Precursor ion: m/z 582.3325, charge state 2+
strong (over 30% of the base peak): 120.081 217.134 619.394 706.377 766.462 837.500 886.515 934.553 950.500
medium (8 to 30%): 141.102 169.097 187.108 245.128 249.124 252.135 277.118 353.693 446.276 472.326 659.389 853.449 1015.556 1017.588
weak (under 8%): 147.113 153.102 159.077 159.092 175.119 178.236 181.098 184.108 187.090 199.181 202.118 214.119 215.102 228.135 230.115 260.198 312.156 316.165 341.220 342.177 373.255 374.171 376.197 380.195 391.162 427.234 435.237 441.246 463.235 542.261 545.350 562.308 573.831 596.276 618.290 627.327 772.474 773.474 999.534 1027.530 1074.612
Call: AGTPAFFVVVR (confidence 99%)
Mods: none
Molecular formula: C56H86N14O13
Calculated mass: 1162.6499 Da
Mass error: +0.5 ppm
Matched intensity: 49%
Bond coverage: 7 of 10
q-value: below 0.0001
Neutral mass: 1162.650 Da
Order not shown by the fragments: A1-T3
Marked peaks:
mz,ion
120.081,imm(F)
141.102,int. PA-CO
159.077,int. GT
169.097,int. PA
175.119,y1+
202.118,a3+
230.115,b3+
316.165,int. PAF
373.255,y3+
380.195,b5-H2O+
463.235,int. PAFF
472.326,y4+
562.308,int. PAFFV
619.394,y5+
766.462,y6+
837.500,y7+
934.553,y8+
1017.588,y9-H2O+
1074.612,y10-H2O+

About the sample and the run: The study covers Spodoptera frugiperda and Trichoplusia ni. Sample conditions: strain: High Five; material: cells; extract: tryptic peptides, high pH reversed-phase prefractionated; method: MaxQuant Andromeda peak list, HCD FTMS. Peptides were generated by digestion with trypsin. Fragment m/z values are singly charged equivalents where a charge could be assigned, and as recorded otherwise.